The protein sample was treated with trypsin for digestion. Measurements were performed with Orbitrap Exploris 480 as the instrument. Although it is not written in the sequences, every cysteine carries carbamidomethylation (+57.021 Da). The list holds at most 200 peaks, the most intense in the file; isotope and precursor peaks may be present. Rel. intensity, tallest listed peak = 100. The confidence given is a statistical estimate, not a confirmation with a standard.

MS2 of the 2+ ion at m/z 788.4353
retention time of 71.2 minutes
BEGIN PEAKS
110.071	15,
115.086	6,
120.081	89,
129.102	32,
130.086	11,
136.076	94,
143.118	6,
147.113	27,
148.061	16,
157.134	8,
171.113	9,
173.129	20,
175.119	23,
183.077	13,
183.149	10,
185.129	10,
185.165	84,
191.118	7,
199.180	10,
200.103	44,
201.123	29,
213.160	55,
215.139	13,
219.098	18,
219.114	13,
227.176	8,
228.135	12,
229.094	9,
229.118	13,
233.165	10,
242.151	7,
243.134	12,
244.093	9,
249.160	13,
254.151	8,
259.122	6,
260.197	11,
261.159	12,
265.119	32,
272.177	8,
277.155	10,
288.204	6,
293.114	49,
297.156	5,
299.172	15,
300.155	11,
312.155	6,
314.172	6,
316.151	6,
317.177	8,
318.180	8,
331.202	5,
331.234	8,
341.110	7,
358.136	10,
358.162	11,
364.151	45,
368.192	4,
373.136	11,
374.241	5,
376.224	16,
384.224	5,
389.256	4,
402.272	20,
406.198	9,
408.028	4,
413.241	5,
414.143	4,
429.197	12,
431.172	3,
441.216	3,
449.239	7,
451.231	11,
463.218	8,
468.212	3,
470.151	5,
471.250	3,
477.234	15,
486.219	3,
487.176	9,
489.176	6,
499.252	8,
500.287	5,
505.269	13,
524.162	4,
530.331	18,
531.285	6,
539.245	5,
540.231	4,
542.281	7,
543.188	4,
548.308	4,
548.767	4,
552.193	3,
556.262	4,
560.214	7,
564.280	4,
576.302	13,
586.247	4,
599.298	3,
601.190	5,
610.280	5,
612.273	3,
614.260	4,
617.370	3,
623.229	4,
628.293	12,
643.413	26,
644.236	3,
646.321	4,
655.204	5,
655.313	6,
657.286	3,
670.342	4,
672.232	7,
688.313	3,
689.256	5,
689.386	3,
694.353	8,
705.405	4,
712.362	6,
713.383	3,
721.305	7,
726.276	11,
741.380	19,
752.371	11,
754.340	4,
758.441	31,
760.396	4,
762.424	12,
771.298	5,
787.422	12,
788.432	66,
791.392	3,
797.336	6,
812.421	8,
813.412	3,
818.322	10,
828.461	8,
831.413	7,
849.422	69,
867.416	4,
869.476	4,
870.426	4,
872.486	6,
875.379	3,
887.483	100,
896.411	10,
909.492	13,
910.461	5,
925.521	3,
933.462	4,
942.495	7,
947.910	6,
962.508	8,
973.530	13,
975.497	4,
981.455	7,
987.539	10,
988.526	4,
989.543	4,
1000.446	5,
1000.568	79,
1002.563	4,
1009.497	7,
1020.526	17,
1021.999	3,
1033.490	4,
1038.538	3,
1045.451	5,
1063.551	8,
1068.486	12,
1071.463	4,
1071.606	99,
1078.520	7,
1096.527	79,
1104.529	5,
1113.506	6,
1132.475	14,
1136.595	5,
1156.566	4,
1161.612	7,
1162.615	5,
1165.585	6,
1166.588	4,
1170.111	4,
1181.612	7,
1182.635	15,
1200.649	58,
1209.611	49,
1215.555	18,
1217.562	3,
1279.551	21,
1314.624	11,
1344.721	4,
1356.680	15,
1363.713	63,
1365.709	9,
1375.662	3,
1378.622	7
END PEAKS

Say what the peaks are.
147.113	y1 +K
260.197	y2 +I
331.234	y3 +A
402.272	y4 +A
530.331	y5 +Q
643.413	y6 +I
758.441	y7 +D
887.483	y8 +E
1000.568	y9 +I
1071.606	y10 +A
1200.649	y11 +E
1363.713	y12 +Y
213.160	b2 +VI
376.224	b3 +Y
505.269	b4 +E
576.302	b5 +A
689.386	b6 +I
933.462	b8 +ED
129.102	y1-H2O
130.086	y1-NH3
869.476	y8-H2O
1182.635	y11-H2O
185.165	a2
548.308	a5
788.432	parent++
314.172	internal-EAI
358.162	internal-IED
364.151	internal-YEA
384.224	internal-IQAA
406.198	internal-IYE
429.197	internal-AIED
477.234	internal-IYEA
486.219	internal-EDIQ
136.076	imm(Y)

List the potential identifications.
- VIYEAIEDIQAAIK - 99%
Apparently also in the isolation window: AQVFSNIM(+15.99)DMMFK, 2+, precursor 789.36. Ions: b2 200.103, b3 299.172, y4 556.262, b7 760.396, y6 818.322, y8 1045.451, y10 1279.551, y11 1378.622